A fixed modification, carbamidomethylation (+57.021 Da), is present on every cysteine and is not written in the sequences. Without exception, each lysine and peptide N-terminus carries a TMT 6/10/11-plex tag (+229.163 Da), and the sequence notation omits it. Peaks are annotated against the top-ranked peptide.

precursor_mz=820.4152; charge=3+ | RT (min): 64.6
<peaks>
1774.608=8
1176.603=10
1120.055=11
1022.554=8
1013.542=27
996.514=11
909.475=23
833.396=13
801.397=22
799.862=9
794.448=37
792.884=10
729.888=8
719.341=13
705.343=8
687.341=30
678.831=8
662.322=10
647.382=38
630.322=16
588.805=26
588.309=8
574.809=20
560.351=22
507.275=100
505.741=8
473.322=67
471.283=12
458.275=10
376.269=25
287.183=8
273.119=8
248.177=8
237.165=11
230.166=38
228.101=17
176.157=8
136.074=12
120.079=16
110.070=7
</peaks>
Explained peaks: 507.275 = b7++; 473.322 = y2; 230.166 = whole tag; 647.382 = y4; 794.448 = y5; 1013.542 = b7; 588.805 = b8++; 376.269 = y1; 909.475 = y6; 560.351 = y3; 120.079 = imm F; 833.396 = b12++; 719.341 = b10++; 136.074 = imm Y; 237.165 = y2++; 996.514 = b7-NH3; 662.322 = b9++; 1176.603 = b8; 1022.554 = y7
Best hit: QRSPLSDYM[+15.9949]NLDFSSPK, firm, 99%
Modified residues: oxidation on M9
Molecular formula: C102[13C]8H173N25[15N]2O34S
Calculated monoisotopic mass: 2458.2568 Da
Intensity explained: 67%
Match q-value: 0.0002
Protein match: Insulin receptor substrate 2 (Irs2, P81122)
Protein positions: 963-979
Precursor neutral mass: 2458.224 Da
Order not shown by the fragments: Q1-D7

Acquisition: The sample analysed here came from Mus musculus. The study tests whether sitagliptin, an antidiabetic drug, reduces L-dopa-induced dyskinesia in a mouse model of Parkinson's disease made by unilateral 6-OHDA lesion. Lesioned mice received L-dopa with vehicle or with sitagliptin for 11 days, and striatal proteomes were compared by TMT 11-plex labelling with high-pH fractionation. Sample details: run type: fraction series; material: striatum; mixed conditions: vehicle + L-dopa and sitagliptin + L-dopa; fraction: fraction 05. The sample was digested using trypsin. For these measurements the instrument was Orbitrap Exploris 240 and fragmentation was done by HCD.